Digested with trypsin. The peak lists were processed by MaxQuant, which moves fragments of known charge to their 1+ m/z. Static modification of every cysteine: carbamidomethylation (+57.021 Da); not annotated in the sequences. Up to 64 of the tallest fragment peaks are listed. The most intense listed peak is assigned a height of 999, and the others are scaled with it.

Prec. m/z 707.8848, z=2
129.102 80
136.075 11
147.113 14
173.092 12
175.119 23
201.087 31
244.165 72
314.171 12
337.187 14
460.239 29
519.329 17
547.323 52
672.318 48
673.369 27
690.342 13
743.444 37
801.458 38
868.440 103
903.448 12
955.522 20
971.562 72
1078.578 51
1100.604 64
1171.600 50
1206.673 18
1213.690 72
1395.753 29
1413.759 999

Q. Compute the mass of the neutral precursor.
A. Computed: 1413.755 Da. Method: (m/z − 1.00728) × 2.

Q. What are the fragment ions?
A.
ion	m/z
y1-18	129.102
y1	147.113
y2	244.165
b3	337.187
y4	460.239
a5	519.329
b5	547.323
y6	672.318
b7	743.444
y8	868.440
b9	955.522
y10	1078.578
b11	1171.600
y11	1206.673

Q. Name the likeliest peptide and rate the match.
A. [-17.0265]-QPKPLPVPDSEPK
Est. probability: 0.99

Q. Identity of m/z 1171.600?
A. At m/z 1171.600 the ion is b11, which denotes the first 11 residues (QPKPLPVPDSE), charge 1+.